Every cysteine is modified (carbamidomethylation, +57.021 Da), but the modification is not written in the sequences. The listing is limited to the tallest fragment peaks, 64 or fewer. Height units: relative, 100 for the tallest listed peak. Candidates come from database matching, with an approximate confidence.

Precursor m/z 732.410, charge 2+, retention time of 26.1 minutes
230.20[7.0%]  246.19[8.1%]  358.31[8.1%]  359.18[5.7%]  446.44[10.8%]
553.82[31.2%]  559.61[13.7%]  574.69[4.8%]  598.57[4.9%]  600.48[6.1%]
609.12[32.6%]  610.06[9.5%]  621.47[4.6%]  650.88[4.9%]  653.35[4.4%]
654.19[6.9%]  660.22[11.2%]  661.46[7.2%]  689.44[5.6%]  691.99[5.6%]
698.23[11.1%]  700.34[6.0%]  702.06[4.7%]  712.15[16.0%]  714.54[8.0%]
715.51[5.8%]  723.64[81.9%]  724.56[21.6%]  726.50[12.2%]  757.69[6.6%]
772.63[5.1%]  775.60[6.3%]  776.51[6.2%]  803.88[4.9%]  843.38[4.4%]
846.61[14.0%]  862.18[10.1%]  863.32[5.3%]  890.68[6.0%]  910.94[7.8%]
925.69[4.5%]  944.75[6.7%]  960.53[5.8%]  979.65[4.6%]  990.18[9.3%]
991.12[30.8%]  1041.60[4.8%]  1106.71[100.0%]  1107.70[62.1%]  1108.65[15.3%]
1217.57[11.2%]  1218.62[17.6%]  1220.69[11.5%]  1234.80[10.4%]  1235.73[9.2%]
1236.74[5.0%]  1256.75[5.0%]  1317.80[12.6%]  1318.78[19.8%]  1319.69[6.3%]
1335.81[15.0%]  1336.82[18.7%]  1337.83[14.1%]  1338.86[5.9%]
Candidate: KTQPYASEISLVK
Confidence in the match: 99%
PTMs: none
Molecular formula: C66H110N16O21
Cleavages seen: 10 of 12
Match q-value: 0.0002
Precursor neutral mass: 1462.805 Da
Order not fixed by the main ion series: P4-Y5, S10-L11
Ions assigned:
230.20[7.0%](b2)  246.19[8.1%](y2)  358.31[8.1%](b3)  359.18[5.7%](?)  446.44[10.8%](y4)
553.82[31.2%](y10^2)  559.61[13.7%](y5)  574.69[4.8%](?)  598.57[4.9%](?)  600.48[6.1%](b5-H2O)
609.12[32.6%](y11-H2O^2)  610.06[9.5%](?)  621.47[4.6%](?)  650.88[4.9%](?)  653.35[4.4%](?)
654.19[6.9%](?)  660.22[11.2%](?)  661.46[7.2%](?)  689.44[5.6%](b6)  691.99[5.6%](?)
698.23[11.1%](?)  700.34[6.0%](?)  702.06[4.7%](?)  712.15[16.0%](?)  714.54[8.0%](?)
715.51[5.8%](?)  723.64[81.9%](precursor-H2O^2)  724.56[21.6%](?)  726.50[12.2%](?)  757.69[6.6%](y7-H2O)
772.63[5.1%](?)  775.60[6.3%](y7)  776.51[6.2%](b7)  803.88[4.9%](?)  843.38[4.4%](?)
846.61[14.0%](y8)  862.18[10.1%](?)  863.32[5.3%](?)  890.68[6.0%](?)  910.94[7.8%](?)
925.69[4.5%](?)  944.75[6.7%](?)  960.53[5.8%](?)  979.65[4.6%](?)  990.18[9.3%](?)
991.12[30.8%](?)  1041.60[4.8%](?)  1106.71[100.0%](y10)  1107.70[62.1%](y10 13C)  1108.65[15.3%](?)
1217.57[11.2%](?)  1218.62[17.6%](b11)  1220.69[11.5%](?)  1234.80[10.4%](y11)  1235.73[9.2%](y11 13C)
1236.74[5.0%](?)  1256.75[5.0%](?)  1317.80[12.6%](b12)  1318.78[19.8%](y12-NH3)  1319.69[6.3%](y12-NH3 13C)
1335.81[15.0%](y12)  1336.82[18.7%](?)  1337.83[14.1%](?)  1338.86[5.9%](?)

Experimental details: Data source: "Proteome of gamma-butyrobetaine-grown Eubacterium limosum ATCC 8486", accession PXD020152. The sample originates from Eubacterium limosum. Proteome of Eubacterium limosum grown on gamma-butyrobetaine to identify enzymes for its demethylation. Four biological replicate cultures were analyzed; comparison to lactate-grown cells comes from earlier datasets. Experimental condition: strain: ATCC 8486; genome: CP019962.1; material: cells; treatment: gamma-butyrobetaine as growth substrate; dose: 50 mM; medium: defined anaerobic low salt medium. The proteins underwent trypsin digestion. Acquisition was done on Orbitrap Fusion. Fragment masses are of low resolution, good to about 0.5 m/z.